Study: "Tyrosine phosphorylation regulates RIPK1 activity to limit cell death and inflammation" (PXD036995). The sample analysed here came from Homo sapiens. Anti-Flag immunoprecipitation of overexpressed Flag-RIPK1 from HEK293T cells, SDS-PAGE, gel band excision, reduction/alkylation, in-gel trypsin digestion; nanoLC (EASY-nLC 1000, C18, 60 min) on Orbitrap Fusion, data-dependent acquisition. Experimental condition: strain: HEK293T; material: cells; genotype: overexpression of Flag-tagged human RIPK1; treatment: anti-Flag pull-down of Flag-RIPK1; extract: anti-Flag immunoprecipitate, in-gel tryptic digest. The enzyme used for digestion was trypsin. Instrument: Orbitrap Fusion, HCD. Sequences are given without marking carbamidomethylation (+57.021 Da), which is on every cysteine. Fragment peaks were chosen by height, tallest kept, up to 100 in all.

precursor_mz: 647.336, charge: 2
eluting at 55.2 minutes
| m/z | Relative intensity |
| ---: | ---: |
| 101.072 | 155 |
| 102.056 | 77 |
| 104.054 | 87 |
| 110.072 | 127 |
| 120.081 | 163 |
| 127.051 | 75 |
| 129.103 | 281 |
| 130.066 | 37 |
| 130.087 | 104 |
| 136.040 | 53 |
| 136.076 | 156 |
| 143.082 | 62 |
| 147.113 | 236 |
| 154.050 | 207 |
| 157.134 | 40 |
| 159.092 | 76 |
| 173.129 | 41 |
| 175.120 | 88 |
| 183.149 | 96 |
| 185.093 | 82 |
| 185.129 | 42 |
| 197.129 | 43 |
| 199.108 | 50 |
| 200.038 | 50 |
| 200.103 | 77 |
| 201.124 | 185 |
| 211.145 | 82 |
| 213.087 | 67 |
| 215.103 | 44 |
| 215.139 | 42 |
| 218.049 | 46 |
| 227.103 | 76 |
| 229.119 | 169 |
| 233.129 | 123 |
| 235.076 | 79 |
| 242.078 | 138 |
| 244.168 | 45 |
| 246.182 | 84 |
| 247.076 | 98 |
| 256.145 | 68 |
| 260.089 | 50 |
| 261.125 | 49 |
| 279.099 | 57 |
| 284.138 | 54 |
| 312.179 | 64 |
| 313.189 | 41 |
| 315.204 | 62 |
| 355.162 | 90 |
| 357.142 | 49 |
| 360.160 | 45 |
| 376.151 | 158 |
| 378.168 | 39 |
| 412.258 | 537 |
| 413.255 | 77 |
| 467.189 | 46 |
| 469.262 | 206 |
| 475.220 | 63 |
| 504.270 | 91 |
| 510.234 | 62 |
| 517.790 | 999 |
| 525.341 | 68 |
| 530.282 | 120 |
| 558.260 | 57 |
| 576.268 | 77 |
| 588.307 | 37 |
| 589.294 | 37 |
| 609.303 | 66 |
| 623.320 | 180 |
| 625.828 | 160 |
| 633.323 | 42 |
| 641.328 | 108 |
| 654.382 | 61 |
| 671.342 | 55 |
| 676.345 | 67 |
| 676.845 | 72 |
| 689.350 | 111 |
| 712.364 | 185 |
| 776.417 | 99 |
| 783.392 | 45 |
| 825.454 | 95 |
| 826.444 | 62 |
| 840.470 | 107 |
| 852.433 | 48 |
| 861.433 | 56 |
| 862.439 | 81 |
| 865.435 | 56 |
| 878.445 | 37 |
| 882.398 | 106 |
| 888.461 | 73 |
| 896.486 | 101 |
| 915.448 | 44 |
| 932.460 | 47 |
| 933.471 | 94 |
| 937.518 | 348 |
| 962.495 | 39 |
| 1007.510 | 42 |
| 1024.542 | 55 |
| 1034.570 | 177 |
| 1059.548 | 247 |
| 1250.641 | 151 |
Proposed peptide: GSDPPWELPPAK [very likely]
Modified residues: none; Monoisotopic mass: 1292.6401 Da; Matched intensity: 40%; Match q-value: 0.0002; Protein's organism: Homo sapiens
Marked peaks: y(1) at 147.11, y(3) at 315.20, y(4) at 412.26, y(5) at 525.34, y(6) at 654.38, y(7) at 840.47, y(8) at 937.52, y(8)++ at 469.26, y(9) at 1034.57, y(9)++ at 517.79, b(3) at 260.09, b(4) at 357.14, b(8) at 882.40, y(1)-H2O at 129.10, y(1)-NH3 at 130.09, y(2)-NH3 at 201.12, b(2)-H2O at 127.05, b(3)-H2O at 242.08, int(PPWE) at 510.23, int(PPWEL) at 623.32, immonium E at 102.06, immonium W at 159.09